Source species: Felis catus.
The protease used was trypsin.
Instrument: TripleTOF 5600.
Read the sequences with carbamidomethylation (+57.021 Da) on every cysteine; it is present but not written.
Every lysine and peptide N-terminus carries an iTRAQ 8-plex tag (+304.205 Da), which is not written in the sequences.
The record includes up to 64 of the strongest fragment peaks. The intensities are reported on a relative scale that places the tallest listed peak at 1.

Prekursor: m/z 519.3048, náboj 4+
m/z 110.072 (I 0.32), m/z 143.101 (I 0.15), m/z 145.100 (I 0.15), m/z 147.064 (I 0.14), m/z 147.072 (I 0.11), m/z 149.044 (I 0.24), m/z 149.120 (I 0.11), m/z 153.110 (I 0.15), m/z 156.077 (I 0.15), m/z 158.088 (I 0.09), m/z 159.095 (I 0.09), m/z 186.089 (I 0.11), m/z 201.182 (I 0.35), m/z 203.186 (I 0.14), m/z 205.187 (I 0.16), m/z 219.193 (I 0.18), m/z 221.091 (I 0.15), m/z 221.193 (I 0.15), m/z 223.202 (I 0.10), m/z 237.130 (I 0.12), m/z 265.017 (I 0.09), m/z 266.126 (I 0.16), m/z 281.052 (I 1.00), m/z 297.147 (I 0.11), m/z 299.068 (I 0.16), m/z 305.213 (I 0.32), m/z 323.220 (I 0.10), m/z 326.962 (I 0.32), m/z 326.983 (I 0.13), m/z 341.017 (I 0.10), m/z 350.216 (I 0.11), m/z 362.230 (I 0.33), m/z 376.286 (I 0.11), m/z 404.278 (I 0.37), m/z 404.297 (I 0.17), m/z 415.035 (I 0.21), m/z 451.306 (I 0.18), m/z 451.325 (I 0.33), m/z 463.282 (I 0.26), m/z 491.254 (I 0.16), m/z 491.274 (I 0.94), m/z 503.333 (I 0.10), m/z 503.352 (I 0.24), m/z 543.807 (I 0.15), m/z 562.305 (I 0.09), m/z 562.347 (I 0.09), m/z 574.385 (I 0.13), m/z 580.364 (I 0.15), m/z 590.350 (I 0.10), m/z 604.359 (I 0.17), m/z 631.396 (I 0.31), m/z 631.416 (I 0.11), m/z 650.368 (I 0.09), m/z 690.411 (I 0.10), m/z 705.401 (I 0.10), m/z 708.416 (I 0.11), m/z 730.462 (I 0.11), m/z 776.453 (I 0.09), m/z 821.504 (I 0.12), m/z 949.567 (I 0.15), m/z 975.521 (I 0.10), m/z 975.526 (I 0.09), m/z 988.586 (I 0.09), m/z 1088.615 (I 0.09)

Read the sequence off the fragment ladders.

The precursor ion (m/z 519.3048, charge 4+) has a neutral mass of 2073.190 Da.

y series, read from the C-terminus, starting from water plus a proton (19.018):
y1 451.325: +432.307 = K(+304.21)
y2 580.364: +129.039 = E
y3 708.416: +128.052 = Q
y4 821.504: +113.088 = L/I
y5 949.567: +128.063 = Q
Last y ion to whole peptide (MH+): 1124.63 = a stretch of undetermined residues

Stepping through the b ions from the N-terminus, beginning from a proton (1.007):
b1 362.230: +361.223 = G with the terminal +304.21
b2 491.274: +129.044 = E
b3 604.359: +113.085 = L/I
b4 705.401: +101.042 = T
b5 776.453: +71.052 = A
b7 988.586: +212.133 = perhaps L/I + V (order unknown)

Between the cleavages of b 988.586 and y 949.567, by the precursor mass: 137.05 = H

Reading, N- to C-terminus: GELTA[212.133]HQLQEK (unresolved stretches are given as masses). L stands for leucine or isoleucine, which have the same mass.

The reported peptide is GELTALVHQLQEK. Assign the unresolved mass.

212.133 = LV (calculated 212.152)
The whole peptide comes to 2073.204 Da, against 2073.190 measured.

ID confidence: 99%
Fragment matches: 451.325 (y1), 580.364 (y2), 708.416 (y3), 821.504 (y4), 949.567 (y5), 543.807 (y6^2+), 362.230 (b1), 491.274 (b2), 604.359 (b3), 705.401 (b4), 776.453 (b5), 988.586 (b7), 562.347 (y2-18), 690.411 (y3-18), 463.282 (a2), 350.216 (internal LVH), 110.072 (H immonium), 305.213 (whole tag)